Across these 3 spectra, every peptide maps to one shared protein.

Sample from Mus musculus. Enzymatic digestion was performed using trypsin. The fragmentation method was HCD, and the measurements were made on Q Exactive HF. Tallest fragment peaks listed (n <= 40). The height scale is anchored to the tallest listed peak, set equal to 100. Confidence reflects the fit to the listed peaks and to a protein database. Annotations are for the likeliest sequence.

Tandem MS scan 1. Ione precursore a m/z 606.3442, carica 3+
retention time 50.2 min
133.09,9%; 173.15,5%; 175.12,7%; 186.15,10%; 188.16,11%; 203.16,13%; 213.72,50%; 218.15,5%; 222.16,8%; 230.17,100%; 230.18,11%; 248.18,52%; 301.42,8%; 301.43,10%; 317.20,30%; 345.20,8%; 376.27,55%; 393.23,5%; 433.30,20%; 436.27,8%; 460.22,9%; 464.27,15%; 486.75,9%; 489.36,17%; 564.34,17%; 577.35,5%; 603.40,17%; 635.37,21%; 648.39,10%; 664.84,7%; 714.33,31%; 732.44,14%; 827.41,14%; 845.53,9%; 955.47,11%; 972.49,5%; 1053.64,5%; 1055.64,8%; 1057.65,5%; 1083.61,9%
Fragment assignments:
230.17 cleaved tag
317.20 a1
345.20 b1
376.27 y1
460.22 b2
486.75 b6^2
489.36 y2
603.40 y3
664.84 b9^2
714.33 b4-17
732.44 y4
827.41 b5-17
845.53 y5
955.47 b6-17
972.49 b6
Call: (+229.16)-DDRDLQIENLK(+229.16) (confident)

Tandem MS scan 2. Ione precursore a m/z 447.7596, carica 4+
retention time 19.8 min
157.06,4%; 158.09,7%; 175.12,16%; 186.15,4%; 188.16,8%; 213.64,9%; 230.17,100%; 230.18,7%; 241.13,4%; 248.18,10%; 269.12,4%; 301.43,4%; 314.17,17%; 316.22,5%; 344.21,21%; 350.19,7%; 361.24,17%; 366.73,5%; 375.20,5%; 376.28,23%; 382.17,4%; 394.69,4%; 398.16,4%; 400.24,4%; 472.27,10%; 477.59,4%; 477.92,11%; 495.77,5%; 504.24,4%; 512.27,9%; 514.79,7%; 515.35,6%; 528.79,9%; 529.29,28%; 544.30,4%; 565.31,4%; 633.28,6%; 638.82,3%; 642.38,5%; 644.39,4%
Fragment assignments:
230.17 cleaved tag
316.22 a1
344.21 b1
366.73 y4^2
376.28 y1
472.27 b2
495.77 y6^2
512.27 b3-17
515.35 y2-17
528.79 b7^2
529.29 b3
565.31 y7-17^2
642.38 b4
644.39 y3-17
Call: (+229.16)-NQGLREEAERK(+229.16) (confident)

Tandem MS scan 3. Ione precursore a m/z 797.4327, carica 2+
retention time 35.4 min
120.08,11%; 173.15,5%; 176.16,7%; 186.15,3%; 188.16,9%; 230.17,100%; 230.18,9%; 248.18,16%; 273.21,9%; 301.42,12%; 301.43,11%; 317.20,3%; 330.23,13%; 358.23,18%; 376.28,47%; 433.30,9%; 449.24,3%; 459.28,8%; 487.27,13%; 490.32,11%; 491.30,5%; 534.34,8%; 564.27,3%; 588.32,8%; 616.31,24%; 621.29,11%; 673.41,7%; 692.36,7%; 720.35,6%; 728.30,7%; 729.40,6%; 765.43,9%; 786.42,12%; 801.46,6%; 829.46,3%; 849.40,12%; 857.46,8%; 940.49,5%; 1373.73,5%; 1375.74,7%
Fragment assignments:
230.17 cleaved tag
330.23 a1
358.23 b1
376.28 y1
459.28 a2
487.27 b2
491.30 y2
588.32 a3
616.31 b3
673.41 y4-64
729.40 b4
765.43 prec-64^2
786.42 b5
801.46 y6-64
829.46 a6
857.46 b6
940.49 b7-64
Call: (+229.16)-QEELGAM(+15.99)VDK(+229.16) (confident)

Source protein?
Huntingtin-interacting protein 1-related protein (Hip1r, Q9JKY5).

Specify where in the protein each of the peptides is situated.
DDRDLQIENLK (350-360), NQGLREEAERK (429-439), QEELGAMVDK (776-785).

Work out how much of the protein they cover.
Coverage 3% (32/1068 residues).